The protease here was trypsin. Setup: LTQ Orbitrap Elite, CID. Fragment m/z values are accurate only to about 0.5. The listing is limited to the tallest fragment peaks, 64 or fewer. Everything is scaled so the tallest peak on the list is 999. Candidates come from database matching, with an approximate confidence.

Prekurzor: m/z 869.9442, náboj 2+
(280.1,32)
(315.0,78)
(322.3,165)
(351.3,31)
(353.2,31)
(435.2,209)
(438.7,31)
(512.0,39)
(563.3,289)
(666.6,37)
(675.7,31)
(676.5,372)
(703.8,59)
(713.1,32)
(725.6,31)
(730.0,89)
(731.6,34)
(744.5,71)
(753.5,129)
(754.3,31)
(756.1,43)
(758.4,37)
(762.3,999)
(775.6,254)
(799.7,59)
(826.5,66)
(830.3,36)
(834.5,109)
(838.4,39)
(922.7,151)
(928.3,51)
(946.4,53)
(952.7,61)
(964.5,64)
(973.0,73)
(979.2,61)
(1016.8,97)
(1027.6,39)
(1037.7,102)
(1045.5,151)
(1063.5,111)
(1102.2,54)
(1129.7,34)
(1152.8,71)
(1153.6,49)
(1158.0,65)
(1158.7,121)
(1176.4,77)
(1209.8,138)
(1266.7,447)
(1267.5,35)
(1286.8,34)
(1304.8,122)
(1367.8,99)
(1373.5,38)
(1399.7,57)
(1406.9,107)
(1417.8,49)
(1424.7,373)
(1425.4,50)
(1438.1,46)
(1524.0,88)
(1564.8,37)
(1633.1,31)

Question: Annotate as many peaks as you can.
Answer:
m/z 322.3: y2
m/z 435.2: y3
m/z 563.3: y4
m/z 676.5: y5
m/z 713.1: y13 2+
m/z 753.5: y14-H2O 2+
m/z 758.4: y6-NH3
m/z 762.3: y14 2+
m/z 775.6: y6
m/z 826.5: y15 2+
m/z 922.7: y7
m/z 946.4: b10-H2O
m/z 964.5: b10
m/z 1037.7: y8
m/z 1045.5: b11-H2O
m/z 1063.5: b11
m/z 1152.8: y9
m/z 1153.6: y9 M+1
m/z 1158.7: b12-H2O
m/z 1209.8: y10
m/z 1266.7: y11
m/z 1267.5: y11 M+1
m/z 1286.8: b13-H2O
m/z 1304.8: b13
m/z 1367.8: y12
m/z 1399.7: b14-H2O
m/z 1406.9: y13-H2O
m/z 1417.8: b14
m/z 1424.7: y13
m/z 1524.0: y14
m/z 1564.8: b15

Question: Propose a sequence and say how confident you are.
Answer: SQVGTGGDDFVLQIFR
Chance of being right: 99%
Alternatives: none close

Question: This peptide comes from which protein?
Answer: Bifunctional pilus assembly protein PilQ/type II secretion pathway protein D (pilQ, A0A5M3T0T7, Limnospira platensis), residues 678 to 693.

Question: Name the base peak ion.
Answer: The peak at m/z 762.3 comes from y14 2+, that is, the last 14 residues (VGTGGDDFVLQIFR), charge 2+.